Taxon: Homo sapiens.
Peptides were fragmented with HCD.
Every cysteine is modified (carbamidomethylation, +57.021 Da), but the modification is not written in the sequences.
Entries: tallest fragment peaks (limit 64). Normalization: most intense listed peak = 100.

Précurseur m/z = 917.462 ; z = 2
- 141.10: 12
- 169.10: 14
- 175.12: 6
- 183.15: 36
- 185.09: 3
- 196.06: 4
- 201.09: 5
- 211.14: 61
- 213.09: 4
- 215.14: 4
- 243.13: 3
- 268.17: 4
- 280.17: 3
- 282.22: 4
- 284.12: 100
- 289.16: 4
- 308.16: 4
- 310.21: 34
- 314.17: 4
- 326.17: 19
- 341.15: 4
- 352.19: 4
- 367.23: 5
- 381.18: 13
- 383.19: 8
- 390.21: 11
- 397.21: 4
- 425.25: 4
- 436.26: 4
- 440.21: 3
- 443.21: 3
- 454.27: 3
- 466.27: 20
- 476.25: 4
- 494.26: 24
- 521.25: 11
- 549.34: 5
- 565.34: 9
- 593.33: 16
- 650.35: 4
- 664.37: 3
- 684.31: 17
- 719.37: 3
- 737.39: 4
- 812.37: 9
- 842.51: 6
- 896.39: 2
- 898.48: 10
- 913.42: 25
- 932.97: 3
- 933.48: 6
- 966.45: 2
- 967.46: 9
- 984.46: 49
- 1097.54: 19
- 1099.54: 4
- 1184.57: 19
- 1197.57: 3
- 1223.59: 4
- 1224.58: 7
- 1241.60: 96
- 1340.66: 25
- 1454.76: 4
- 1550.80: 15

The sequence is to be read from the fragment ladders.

In neutral form, the 2+ precursor at m/z 917.462 has a mass of 1832.909 Da.

y ladder, starting at 19.018 for water plus a proton, read from the C-terminus:
y1 175.12: +156.10 = R
y2 289.16: +114.04 = N
y3 390.21: +101.05 = T
y4 521.25: +131.04 = M
y5 684.31: +163.06 = Y
y6 812.37: +128.06 = Q
y7 913.42: +101.05 = T
y8 984.46: +71.04 = A
y9 1097.54: +113.08 = L/I
y10 1184.57: +87.03 = S
y11 1241.60: +57.03 = G
y12 1340.66: +99.06 = V
y14 1550.80: +210.14 = a gap (could be L/I + P, in either order)
Whole peptide (MH+) minus the last y ion: 283.12 = a gap (could be P + W, in either order)

b series (read from the N-terminus; start 1.007, a proton):
b2 169.10: +168.09 = a gap (could be A + P, in either order)
b3 284.12: +115.02 = D
b4 381.18: +97.06 = P
b5 494.26: +113.08 = L/I
b6 593.33: +99.07 = V
b7 650.35: +57.02 = G
b8 737.39: +87.04 = S

Sequence with mass gaps: <168.09>DPLVGSLATQYMTNR. L stands for leucine or isoleucine, which have the same mass.

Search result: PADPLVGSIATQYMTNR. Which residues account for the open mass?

The gap of 168.09 is PA, calculated 168.090.
The peptide's calculated mass is 1832.909 Da.

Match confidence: confident
Marked peaks: a2 at 141.10 | b2 at 169.10 | y1 at 175.12 | int(PL-CO) at 183.15 | int(DP-CO) at 185.09 | int(PL) at 211.14 | int(DP) at 213.09 | b3 at 284.12 | y2 at 289.16 | int(PLV) at 310.21 | int(DPL) at 326.17 | int(PLVG) at 367.23 | b4 at 381.18 | y3 at 390.21 | int(ADPL) at 397.21 | int(PLVGS) at 454.27 | a5 at 466.27 | b5-H2O at 476.25 | b5 at 494.26 | y4 at 521.25 | a6 at 565.34 | b6 at 593.33 | b7 at 650.35 | y5 at 684.31 | b8-H2O at 719.37 | b8 at 737.39 | y6 at 812.37 | y7-NH3 at 896.39 | y7 at 913.42 | y8-H2O at 966.45 | y8 at 984.46 | y9 at 1097.54 | y10 at 1184.57 | y11-H2O at 1223.59 | y11-NH3 at 1224.58 | y11 at 1241.60 | y12 at 1340.66 | y14 at 1550.80